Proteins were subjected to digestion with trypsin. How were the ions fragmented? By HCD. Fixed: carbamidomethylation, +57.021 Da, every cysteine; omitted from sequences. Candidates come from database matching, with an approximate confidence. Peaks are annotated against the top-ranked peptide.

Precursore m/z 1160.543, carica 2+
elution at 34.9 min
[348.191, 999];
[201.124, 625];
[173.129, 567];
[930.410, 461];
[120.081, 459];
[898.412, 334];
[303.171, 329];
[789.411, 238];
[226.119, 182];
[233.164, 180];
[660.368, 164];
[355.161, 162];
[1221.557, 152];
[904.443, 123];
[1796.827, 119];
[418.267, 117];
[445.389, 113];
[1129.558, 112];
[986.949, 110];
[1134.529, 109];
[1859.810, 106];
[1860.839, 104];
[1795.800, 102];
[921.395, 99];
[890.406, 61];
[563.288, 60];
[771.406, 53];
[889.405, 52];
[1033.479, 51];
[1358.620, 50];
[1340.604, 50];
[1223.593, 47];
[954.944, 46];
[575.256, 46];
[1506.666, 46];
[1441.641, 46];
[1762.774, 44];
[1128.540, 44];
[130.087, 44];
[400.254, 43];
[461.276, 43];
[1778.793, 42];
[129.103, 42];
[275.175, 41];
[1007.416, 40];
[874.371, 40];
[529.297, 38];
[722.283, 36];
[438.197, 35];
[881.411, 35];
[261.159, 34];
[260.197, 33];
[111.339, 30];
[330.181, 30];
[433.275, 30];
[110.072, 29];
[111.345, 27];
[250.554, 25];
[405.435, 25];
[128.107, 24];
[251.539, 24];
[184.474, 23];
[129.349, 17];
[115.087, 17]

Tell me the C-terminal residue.
The residue is lysine (K).

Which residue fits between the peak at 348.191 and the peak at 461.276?
Subtraction gives 113.085, which matches the residue mass of leucine or isoleucine (L/I) (113.084).

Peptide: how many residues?
The peptide is 20 residues long.

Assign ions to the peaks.
348.191 b3, 201.124 b2, 173.129 a2, 930.410 y16 2+, 120.081 F immonium, 898.412 y16-CH4SO 2+, 789.411 y7, 226.119 internal-PQ, 233.164 internal-IF-CO, 660.368 y6, 355.161 internal-PQE, 1221.557 y11, 904.443 y8, 418.267 y4, 986.949 y17 2+, 1134.529 y10, 1859.810 y16, 1795.800 y16-CH4SO, 921.395 y16-H2O 2+, 771.406 y7-H2O, 1033.479 y9, 1358.620 y12, 1340.604 y12-H2O, 954.944 y17-CH4SO 2+, 1128.540 p-CH4SO 2+, 130.087 y1-NH3, 400.254 y4-H2O, 461.276 b4, 129.103 y1-H2O, 529.297 y5-NH3, 261.159 internal-IF, 260.197 y2, 330.181 b3-H2O, 110.072 H immonium

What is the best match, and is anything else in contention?
SIFIPQEM(ox)HSTEDENQGTIK
Assignment confidence: secure
Next best: none found

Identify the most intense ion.
m/z 348.191 is due to b3, that is, the first 3 residues (SIF), charge 1+.

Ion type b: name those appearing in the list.
b2, b3 and b4.

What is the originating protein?
Mitogen-activated protein kinase kinase kinase kinase 3 (MAP4K3, Q8IVH8), residues 441 to 460.

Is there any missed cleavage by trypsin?
Zero.